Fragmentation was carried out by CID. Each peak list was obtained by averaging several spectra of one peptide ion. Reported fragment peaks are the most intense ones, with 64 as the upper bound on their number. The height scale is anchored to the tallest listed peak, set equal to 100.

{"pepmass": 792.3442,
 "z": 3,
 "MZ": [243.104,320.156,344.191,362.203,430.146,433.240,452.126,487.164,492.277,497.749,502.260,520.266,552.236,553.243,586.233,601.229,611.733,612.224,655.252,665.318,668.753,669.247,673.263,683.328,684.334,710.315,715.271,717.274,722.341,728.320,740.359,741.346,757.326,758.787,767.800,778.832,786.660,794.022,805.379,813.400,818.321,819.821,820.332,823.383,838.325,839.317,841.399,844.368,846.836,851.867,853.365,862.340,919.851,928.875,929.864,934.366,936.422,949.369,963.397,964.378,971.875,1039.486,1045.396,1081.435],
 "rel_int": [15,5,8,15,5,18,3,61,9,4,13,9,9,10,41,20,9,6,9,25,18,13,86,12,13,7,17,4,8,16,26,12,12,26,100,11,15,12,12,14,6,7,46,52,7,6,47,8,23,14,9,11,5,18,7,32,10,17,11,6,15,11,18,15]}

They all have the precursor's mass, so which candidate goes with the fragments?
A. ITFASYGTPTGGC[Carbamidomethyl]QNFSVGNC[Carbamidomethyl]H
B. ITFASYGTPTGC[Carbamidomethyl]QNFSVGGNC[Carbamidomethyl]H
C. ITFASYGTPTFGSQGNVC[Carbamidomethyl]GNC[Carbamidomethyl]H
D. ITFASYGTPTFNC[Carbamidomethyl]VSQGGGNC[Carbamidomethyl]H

A, sequence ITFASYGTPTGGC[Carbamidomethyl]QNFSVGNC[Carbamidomethyl]H. Ion matches (b and y): 19 for A, 14 for B, 15 for C and 15 for D.

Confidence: 99%
What each peak is:
767.80	y14++
673.26	y6
487.16	y4
823.38	b8-H2O
841.40	b8
820.33	y7
586.23	y5
934.37	y8
740.36	b7
758.79	y14-H2O++
665.32	b6-H2O
846.84	y16++
601.23	internal PTGGC[Carbamidomethyl]Q
433.24	b4
1045.40	y9-NH3
668.75	y12++
243.10	internal QN
971.88	y18++
786.66	precursor-NH3+++
362.20	b3
813.40	a8
669.25	y12++ isotope
502.26	b5-H2O
683.33	b6
1039.49	b10
520.27	b5
655.25	y6-H2O
611.73	y10++
492.28	a5
344.19	b3-H2O
722.34	b7-H2O
838.33	y16-NH3++
818.32	y15++
612.22	y10++ isotope
430.15	y3
320.16	internal TFA
919.85	y17-NH3++